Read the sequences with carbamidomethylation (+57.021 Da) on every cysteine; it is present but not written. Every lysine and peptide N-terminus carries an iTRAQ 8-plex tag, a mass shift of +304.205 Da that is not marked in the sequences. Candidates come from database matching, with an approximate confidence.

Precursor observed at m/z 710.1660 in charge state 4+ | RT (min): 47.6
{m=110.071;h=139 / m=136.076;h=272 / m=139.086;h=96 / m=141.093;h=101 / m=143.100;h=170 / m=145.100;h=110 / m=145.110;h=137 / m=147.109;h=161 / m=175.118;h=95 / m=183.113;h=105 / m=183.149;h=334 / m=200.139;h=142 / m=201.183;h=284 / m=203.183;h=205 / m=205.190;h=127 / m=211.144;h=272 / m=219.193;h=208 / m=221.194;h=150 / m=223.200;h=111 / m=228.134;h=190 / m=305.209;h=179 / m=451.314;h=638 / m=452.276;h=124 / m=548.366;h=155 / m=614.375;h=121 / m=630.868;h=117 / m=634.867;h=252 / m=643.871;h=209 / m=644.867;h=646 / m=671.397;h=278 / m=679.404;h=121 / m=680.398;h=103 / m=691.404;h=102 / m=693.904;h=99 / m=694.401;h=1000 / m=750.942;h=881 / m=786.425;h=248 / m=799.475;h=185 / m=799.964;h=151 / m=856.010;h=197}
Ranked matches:
1. FLNPIRDGAVLPILNLN(deam)GYK selected as M+1 (likely)
2. FLNPIRDGAVLPILN(deam)LN(deam)GYK (unlikely)
Either deamidation, or the instrument picked a heavier isotope.
Source protein: Probable phosphoketolase (MAE_34870, B0JMM4)
Protein positions: 197-216
Organism: Microcystis aeruginosa
Neutral mass: 2836.635 Da (M+1 peak)
What each peak is, assuming the first: 136.076 -> immonium Y, 183.149 -> internal PI-CO, 200.139 -> internal LN-CO, 211.144 -> internal PI, 228.134 -> internal LN, 305.209 -> tag ion, 451.314 -> y1, 452.276 -> b1, 614.375 -> y2, 644.867 -> b9++, 671.397 -> y3, 679.404 -> b3, 694.401 -> b10++, 750.942 -> b11++, 786.425 -> y4, 799.475 -> b12++, 856.010 -> b13++

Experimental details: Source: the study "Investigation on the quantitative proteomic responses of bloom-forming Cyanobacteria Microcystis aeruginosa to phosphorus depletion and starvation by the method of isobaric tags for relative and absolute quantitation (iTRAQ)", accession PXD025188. The sample comes from Microcystis aeruginosa. Sample details: strain: FACHB-905; material: cells; medium: BG-11 with varied phosphorus; time: 7 days; mixed conditions: phosphorus 5.4 mg/L (2 replicates), 0.054 mg/L (3 replicates), 0 mg/L (3 replicates); fraction: SCX fraction 10. Protein digestion was performed with trypsin. Mass spectrometer: Q Exactive HF. Fragmentation method: HCD.